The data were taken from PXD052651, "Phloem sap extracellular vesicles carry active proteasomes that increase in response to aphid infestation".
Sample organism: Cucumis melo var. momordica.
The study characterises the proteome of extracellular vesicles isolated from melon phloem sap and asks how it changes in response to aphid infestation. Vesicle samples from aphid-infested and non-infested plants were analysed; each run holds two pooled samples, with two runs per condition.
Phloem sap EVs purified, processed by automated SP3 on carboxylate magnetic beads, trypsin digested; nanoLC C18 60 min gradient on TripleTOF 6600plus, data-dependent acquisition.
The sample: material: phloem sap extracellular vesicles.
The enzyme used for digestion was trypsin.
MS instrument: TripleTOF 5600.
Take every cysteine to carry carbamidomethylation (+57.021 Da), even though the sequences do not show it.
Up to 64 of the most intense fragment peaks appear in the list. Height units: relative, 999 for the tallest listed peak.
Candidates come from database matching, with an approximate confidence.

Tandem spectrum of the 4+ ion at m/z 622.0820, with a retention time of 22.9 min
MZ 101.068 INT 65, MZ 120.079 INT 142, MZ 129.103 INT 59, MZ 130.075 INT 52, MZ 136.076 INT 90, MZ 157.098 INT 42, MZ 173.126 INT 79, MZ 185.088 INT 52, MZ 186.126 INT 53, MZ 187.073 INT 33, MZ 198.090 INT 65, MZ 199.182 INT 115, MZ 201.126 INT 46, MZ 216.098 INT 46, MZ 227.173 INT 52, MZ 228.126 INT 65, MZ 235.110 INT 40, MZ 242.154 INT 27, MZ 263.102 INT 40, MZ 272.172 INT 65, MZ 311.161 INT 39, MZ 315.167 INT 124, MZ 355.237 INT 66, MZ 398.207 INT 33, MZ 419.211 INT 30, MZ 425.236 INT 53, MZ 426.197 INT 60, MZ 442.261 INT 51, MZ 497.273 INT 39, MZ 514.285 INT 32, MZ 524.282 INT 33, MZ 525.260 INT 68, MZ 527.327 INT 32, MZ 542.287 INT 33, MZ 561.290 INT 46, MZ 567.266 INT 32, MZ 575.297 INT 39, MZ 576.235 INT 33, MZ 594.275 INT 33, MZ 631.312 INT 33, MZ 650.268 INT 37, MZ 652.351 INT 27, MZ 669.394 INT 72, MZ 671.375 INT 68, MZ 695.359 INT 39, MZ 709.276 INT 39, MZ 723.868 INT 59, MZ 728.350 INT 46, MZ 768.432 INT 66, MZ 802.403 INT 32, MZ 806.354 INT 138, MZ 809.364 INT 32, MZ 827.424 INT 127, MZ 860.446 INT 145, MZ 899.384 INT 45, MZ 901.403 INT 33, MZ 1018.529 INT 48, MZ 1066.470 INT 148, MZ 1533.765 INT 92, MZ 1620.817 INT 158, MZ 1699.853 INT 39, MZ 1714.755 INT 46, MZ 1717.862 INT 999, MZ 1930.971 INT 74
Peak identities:
y2+	272.172
y6+	671.375
y9+	1018.529
y12++	695.359
y13++	723.868
y14+	1533.765
y15+	1620.817
y16+	1717.862
y18+	1930.971
b2+	227.173
b3+	355.237
b4+	442.261
b6+	669.394
y15-NH3++	802.403
y16-H2O+	1699.853
b4-NH3+	425.236
a2+	199.182
internal-QS	216.098
internal-SIN	315.167
internal-PSSKP	497.273
imm Y	136.076
Peptide call: IIQSINVPSSGSQRPSYPSSKPR [0.99]
Precursor mass error: -3.9 ppm
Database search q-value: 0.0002
Organism: Cucumis melo